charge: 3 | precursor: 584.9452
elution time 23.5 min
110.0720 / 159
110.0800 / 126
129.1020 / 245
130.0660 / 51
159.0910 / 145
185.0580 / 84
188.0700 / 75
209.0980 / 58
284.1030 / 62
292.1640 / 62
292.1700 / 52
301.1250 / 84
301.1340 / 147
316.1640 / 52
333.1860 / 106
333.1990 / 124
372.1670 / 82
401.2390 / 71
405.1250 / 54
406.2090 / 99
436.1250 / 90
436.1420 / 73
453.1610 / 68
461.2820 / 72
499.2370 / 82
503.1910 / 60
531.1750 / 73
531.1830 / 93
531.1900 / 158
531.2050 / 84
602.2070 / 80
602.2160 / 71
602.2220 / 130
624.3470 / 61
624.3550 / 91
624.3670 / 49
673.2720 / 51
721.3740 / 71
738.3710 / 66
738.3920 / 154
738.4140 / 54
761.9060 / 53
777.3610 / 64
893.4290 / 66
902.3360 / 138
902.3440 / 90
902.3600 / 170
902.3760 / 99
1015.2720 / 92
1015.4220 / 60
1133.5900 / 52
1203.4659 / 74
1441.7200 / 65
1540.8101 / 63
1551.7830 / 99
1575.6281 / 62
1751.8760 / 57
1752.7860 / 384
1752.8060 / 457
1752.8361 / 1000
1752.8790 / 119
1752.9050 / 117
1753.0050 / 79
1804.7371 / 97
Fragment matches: prec at 1752.8060, immonium H at 110.0720, y5 at 738.3920, immonium W at 159.0910, b5 at 602.2220, y2 at 333.1860, b4 at 531.1830, b7 at 902.3440, y3 at 461.2820, y5-NH3 at 721.3740, y4 at 624.3470, a4 at 503.1910, b8 at 1015.4220, y2-NH3 at 316.1640
Shortlist: {"DDYHAWNINYKKW": "firm, 99%"}
Theoretical neutral mass: 1751.8056 Da
Precursor error: +4.7 ppm
Protein: Voltage-gated hydrogen channel 1 (HVCN1, Q96D96)
Taxon: Homo sapiens
Measured neutral mass: 1751.814 Da
Stretches of unproven order: D1-H4, W6-N7, K12-W13

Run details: The sample under study is from Homo sapiens. Sample details: run type: fraction series; strain: IHW09100; material: HLA-homozygous B lymphoblastoid cells; medium: RPMI with 15% fetal bovine serum and sodium pyruvate; extract: HLA-DQ-bound peptides (SPVL3 antibody affinity eluate); fraction: RP-HPLC fraction 21. The peptides went into the measurement without being digested by a protease. The mass spectrometer used for acquisition was TripleTOF 5600.